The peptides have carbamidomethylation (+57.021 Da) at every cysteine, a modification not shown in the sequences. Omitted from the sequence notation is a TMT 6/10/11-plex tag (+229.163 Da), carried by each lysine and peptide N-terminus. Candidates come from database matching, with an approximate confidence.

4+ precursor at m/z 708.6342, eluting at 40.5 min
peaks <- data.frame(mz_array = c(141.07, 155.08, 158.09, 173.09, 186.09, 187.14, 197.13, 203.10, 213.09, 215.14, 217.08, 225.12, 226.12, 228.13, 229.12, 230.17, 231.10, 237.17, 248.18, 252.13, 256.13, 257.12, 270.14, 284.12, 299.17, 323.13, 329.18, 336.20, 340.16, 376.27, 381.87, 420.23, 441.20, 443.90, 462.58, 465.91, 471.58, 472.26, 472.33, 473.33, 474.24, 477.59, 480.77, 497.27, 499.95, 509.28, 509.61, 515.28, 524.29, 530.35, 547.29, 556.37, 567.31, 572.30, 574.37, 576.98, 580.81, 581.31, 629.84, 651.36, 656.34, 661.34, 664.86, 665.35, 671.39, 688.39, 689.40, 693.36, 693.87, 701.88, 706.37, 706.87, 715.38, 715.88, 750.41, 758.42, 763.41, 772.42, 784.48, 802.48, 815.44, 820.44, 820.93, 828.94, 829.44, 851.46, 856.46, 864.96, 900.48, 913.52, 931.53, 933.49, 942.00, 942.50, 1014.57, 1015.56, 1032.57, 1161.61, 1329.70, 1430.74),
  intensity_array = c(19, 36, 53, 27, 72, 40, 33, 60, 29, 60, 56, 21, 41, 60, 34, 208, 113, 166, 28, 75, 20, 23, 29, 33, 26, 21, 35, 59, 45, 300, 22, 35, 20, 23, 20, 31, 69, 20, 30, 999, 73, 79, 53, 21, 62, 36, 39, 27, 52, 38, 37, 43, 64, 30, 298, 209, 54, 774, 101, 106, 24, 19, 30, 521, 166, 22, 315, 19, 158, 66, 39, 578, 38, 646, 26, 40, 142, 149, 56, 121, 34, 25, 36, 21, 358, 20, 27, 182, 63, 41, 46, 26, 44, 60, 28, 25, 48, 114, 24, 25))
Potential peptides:
1. EDKESNPATINAATELDTPK [99%]
Modified residues: only the fixed ones
Calculated mass: 2830.5169 Da
Bonds covered: 17 of 19
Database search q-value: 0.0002
Source protein: Tenascin (TNC, P24821)
Species: Homo sapiens
Peak identities:
int AT-H2O: 155.08
int NA-CO: 158.09
int AT: 173.09
int NA: 186.09
int TI-CO: 187.14
int TI-H2O: 197.13
int TE-CO: 203.10
int TE-H2O: 213.09
int TI: 215.14
int ES: 217.08
int IN: 228.13
int LD: 229.12
tag ion: 230.17
int TE: 231.10
y_2++: 237.17
int PAT-H2O: 252.13
int NAA: 257.12
int PAT: 270.14
int INA: 299.17
int TIN: 329.18
y_4-H2O++: 336.20
y_1: 376.27
b_4-NH3++: 472.26
y_2: 473.33
b_2: 474.24
b_4++: 480.77
int PATIN: 497.27
b_5-H2O++: 515.28
b_5++: 524.29
y_3-H2O: 556.37
b_6-H2O++: 572.30
y_3: 574.37
b_6++: 581.31
b_7++: 629.84
b_8++: 665.35
y_4-H2O: 671.39
y_4: 689.40
b_9-H2O++: 706.87
b_9++: 715.88
b_10-H2O++: 763.41
b_10++: 772.42
y_5-H2O: 784.48
y_5: 802.48
b_11-H2O++: 820.44
b_11-NH3++: 820.93
b_11++: 829.44
b_12++: 864.96
b_13++: 900.48
y_6-H2O: 913.52
y_6: 931.53
b_14-H2O++: 942.00
b_14-H2O++ isotope: 942.50
y_7-H2O: 1014.57
y_7-NH3: 1015.56
y_7: 1032.57
b_6: 1161.61
b_8: 1329.70
b_9: 1430.74

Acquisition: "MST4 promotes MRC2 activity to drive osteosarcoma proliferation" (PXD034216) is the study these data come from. Origin (species): Homo sapiens. The sample: strain: SaOS-2; material: osteosarcoma cells; tmt mix: MST4 overexpression and empty vector control, three replicates each. The peptides result from digestion with trypsin. The instrument in this experiment was Orbitrap Fusion; ions were fragmented by HCD.